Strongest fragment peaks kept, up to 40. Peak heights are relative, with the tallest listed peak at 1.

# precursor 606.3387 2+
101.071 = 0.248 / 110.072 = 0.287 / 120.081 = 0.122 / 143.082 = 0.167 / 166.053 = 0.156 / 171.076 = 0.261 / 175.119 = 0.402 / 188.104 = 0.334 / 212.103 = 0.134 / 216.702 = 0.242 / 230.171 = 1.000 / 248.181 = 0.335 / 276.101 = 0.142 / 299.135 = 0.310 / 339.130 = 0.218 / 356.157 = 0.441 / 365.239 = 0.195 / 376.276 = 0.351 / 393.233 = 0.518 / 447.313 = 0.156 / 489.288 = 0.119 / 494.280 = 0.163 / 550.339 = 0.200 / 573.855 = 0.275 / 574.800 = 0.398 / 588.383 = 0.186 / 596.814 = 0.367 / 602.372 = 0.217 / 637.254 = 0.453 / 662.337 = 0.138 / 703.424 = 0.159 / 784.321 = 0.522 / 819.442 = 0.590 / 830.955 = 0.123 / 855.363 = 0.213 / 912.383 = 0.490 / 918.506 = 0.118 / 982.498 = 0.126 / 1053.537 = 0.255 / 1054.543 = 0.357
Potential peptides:
* [+229.1629]-YPGDSSK[+229.1629]	likely, 70%
Precursor neutral mass: 1210.663 Da
Ion assignments:
* 376.276 = y1 +K[+229.1629]
* 550.339 = y3 +SS
* 819.442 = y6 +PGD
* 393.233 = b1 +[+229.1629]-Y
* 662.337 = b4 +PGD
* 365.239 = a1
* 230.171 = intact tag

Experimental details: This sample is of Rattus norvegicus origin. The sample: material: adenohypophysis; multiplexed conditions: negative control and GnRH (gonadorelin) treated. Digested with trypsin. Run on Q Exactive HF, fragmented with HCD.